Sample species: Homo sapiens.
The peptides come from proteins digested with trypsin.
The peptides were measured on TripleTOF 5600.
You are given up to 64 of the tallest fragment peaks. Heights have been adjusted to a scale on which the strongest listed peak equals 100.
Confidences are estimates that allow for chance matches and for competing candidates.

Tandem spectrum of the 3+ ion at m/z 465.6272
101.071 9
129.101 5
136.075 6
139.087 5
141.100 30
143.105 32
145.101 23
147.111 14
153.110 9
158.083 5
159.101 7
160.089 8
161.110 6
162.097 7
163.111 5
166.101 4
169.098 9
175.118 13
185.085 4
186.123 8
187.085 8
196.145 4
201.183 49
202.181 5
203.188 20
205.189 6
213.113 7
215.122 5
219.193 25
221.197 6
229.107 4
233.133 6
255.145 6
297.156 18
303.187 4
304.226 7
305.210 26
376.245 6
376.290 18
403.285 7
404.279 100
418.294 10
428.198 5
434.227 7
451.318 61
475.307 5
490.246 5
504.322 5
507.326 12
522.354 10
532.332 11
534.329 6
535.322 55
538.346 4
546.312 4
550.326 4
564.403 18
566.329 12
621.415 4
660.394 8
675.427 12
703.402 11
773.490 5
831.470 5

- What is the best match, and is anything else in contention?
  1. [iTRAQ8plex]-VMPAQLK[iTRAQ8plex]	very strong

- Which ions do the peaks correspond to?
  404.28 (b1); 451.32 (y1); 535.32 (b2); 305.21 (cleaved tag); 297.16 (int PAQ); 564.40 (y2); 376.29 (a1); 507.33 (a2); 101.07 (imm Q); 831.47 (b5); 428.20 (int MPAQ)

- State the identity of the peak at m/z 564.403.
  That peak, m/z 564.403, is y2: the last 2 residues (LK), charge 1+.

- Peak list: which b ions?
  b1, b2 and b5.